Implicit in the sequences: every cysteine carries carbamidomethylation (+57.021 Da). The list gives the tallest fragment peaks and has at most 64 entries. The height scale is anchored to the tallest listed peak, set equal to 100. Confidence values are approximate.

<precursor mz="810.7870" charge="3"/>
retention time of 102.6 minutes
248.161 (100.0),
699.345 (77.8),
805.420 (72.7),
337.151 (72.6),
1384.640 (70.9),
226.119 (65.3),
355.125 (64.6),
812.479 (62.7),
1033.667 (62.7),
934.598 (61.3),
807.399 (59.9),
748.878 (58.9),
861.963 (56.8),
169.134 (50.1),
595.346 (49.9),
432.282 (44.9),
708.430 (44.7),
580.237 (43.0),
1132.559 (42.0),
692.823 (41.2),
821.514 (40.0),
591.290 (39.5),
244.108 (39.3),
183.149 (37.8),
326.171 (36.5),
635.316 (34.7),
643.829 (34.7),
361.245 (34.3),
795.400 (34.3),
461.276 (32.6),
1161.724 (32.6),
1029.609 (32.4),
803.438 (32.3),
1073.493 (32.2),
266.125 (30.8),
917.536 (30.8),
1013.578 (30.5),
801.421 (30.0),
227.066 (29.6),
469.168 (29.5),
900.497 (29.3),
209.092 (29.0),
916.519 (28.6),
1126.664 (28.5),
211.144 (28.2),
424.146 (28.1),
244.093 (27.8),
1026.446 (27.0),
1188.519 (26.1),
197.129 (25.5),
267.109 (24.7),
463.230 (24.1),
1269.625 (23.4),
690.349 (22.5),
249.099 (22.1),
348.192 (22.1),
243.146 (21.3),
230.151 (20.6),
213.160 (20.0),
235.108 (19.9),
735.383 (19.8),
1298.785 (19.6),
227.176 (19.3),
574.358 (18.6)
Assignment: (pyro)-QDQNKPLPVEHQVLIIYALTK 99%
Elemental formula: C112H180N28O32
Monoisotopic mass: 2429.3318 Da
Bonds covered: 14 of 20
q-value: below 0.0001
Measured neutral mass: 2429.339 Da
Order not shown by the fragments: Q1-D2, K5-L7, P8-E10, T20-K21
Identified fragments:
- internal PV-CO, 169.134
- internal PL-CO, 183.149
- internal PV, 197.129
- internal PL, 211.144
- internal VL, 213.160
- b2, 227.066
- internal LI, 227.176
- y2-H2O, 230.151
- internal YA, 235.108
- internal NK, 243.146
- internal DQ, 244.093
- y2, 248.161
- internal EH-H2O, 249.099
- internal HQ, 266.125
- internal EH, 267.109
- internal PVE, 326.171
- internal IYA, 348.192
- b3, 355.125
- y3, 361.245
- y4, 432.282
- internal IIYA, 461.276
- internal PVEH, 463.230
- b4, 469.168
- b5-NH3, 580.237
- internal PVEHQ, 591.290
- y5, 595.346
- b11 2+, 635.316
- b12 2+, 699.345
- y6, 708.430
- b13 2+, 748.878
- b14 2+, 805.420
- b7, 807.399
- y14 2+, 812.479
- y7, 821.514
- b15 2+, 861.963
- y8, 934.598
- y18-H2O 2+, 1029.609
- y9, 1033.667
- b10, 1132.559
- y10, 1161.724
- b11, 1269.625
- y11, 1298.785
Likely interfering peptide: TIHEGTGAGSDFLGWVDLPVDYDKEEFSR, 4+, precursor 810.88. Ions: y6 795.400, b11 1026.446, y8 1073.493, y9 1188.519, y11 1384.640

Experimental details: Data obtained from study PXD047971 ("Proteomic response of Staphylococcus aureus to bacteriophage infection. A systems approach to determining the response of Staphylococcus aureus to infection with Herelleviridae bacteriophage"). Source organism: Staphylococcus aureus. Cells were lysed with lysostaphin and deoxycholate, reduced with TCEP, alkylated with chloroacetamide, precipitated with chloroform-methanol, digested with trypsin and desalted on C18. Analysis was by nanoLC reversed-phase C18 on a Q Exactive HF-X with nano-ESI. Recorded for this sample: strain: SA191REV (sequence type 239); material: cells; medium: LB. The peptides result from digestion with trypsin.